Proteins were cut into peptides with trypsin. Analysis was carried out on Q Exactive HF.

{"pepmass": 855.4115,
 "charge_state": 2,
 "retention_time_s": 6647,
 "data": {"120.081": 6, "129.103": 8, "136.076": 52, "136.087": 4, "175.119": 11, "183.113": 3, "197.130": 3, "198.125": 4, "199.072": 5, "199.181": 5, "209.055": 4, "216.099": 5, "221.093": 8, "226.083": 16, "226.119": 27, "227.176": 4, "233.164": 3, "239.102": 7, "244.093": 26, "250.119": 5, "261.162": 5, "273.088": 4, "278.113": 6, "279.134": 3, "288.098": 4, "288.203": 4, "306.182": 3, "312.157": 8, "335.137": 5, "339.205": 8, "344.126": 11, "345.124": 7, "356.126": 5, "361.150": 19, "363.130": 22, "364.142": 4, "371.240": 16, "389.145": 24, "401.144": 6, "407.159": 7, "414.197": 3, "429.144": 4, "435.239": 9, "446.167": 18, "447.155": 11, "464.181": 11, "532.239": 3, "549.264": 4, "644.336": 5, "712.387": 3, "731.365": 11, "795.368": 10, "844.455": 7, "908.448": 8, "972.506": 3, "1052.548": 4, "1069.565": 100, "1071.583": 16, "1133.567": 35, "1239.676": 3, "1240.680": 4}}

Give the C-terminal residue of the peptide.
It is arginine (R).

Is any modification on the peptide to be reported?
Yes, the following: oxidation on M13.

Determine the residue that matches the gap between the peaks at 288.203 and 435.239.
Gap 147.036: methionine (M) with oxidation, residue mass 147.035.

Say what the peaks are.
136.076 immonium Y, 175.119 y1, 216.099 a2, 226.083 b2-18, 244.093 b2, 288.203 y2, 335.137 int NYG, 339.205 int IPQ, 371.240 y3-64, 389.145 b3-18, 407.159 b3, 435.239 y3, 446.167 b4-18, 447.155 b4-17, 464.181 b4, 644.336 y6-64, 731.365 y7-64, 795.368 y7, 844.455 y8-64, 908.448 y8, 1069.565 y10-64, 1133.567 y10, 1239.676 y12-64, 1240.680 y12-64 M+1

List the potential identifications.
ENYGIPQISTGDM(+15.99)LR
P(correct): 99%